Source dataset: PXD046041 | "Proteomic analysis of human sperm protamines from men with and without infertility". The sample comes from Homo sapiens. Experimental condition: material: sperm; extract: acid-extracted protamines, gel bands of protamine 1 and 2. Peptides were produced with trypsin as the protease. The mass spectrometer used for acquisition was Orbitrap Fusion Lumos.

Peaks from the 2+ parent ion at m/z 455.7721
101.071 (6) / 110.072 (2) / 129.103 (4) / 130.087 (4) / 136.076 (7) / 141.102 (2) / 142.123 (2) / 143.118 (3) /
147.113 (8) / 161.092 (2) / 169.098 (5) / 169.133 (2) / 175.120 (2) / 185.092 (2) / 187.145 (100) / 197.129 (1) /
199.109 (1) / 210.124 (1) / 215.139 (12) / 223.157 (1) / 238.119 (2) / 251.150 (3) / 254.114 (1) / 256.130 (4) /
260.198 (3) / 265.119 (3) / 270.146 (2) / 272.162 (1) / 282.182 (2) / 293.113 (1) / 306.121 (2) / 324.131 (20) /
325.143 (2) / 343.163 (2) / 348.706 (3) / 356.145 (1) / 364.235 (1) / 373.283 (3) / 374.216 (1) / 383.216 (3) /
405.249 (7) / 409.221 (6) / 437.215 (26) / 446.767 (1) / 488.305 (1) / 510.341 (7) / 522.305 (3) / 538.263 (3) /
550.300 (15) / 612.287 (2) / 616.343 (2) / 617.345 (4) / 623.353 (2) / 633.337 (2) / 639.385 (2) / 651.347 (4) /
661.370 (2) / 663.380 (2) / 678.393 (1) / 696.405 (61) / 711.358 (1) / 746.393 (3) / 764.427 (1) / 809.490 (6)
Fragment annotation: 110.072 -> Imm-H | 129.103 -> y1-H2O | 130.087 -> y1-NH3 | 147.113 -> y1 | 187.145 -> a2 | 197.129 -> b2-H2O | 215.139 -> b2 | 223.157 -> int HI-CO | 251.150 -> int HI | 260.198 -> y2 | 272.162 -> b3 | 306.121 -> int GEH-H2O | 324.131 -> int GEH | 348.706 -> y6 2+ | 364.235 -> int HII | 373.283 -> y3 | 405.249 -> y7 2+ | 437.215 -> int LGEH | 446.767 -> precursor-H2O 2+ | 510.341 -> y4 | 538.263 -> b5 | 623.353 -> a6 | 633.337 -> b6-H2O | 639.385 -> y5 | 651.347 -> b6 | 678.393 -> y6-H2O | 696.405 -> y6 | 764.427 -> b7 | 809.490 -> y7
Proposed peptide: TLGEHIIK
How sure: 99%
Mods: none; Theoretical neutral mass: 909.5284 Da; Source protein: A-kinase anchor protein 3 (AKAP3, O75969); Location: 448-455; Taxon: Homo sapiens; Residues the ladder does not order: none